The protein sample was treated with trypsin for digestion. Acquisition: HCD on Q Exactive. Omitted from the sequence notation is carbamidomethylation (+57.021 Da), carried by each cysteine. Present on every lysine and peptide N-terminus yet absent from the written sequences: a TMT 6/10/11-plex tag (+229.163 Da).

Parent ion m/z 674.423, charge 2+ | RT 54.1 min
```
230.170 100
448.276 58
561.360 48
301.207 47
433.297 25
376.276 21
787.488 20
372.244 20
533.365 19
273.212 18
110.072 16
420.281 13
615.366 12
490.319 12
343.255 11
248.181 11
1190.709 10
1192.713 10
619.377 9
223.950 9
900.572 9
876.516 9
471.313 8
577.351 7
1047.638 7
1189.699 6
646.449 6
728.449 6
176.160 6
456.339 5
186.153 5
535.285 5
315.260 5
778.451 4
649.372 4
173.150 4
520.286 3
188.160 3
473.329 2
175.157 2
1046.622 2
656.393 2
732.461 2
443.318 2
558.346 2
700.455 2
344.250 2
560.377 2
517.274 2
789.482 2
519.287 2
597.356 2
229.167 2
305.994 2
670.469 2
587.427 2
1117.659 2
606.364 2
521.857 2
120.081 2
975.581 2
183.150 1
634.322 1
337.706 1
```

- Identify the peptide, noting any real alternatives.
  1. AFILPSGGK (confidence 0.99)

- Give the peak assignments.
  120.081,imm(F)
230.170,whole tag
273.212,a(1)
301.207,b(1)
337.706,y(5)++
376.276,y(1)
420.281,a(2)
433.297,y(2)
448.276,b(2)
490.319,y(3)
533.365,a(3)
561.360,b(3)
577.351,y(4)
656.393,y(5)-H2O
787.488,y(6)
900.572,y(7)
1047.638,y(8)

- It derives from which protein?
  Corrinoid adenosyltransferase MMAB (Mmab, Q9D273), residues 163 to 171.

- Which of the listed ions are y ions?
  y1, y2, y3, y4, y5, y6, y7 and y8.

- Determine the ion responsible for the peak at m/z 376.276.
  The annotation at m/z 376.276 is y(1), which stands for the last residue (K), charge 1+.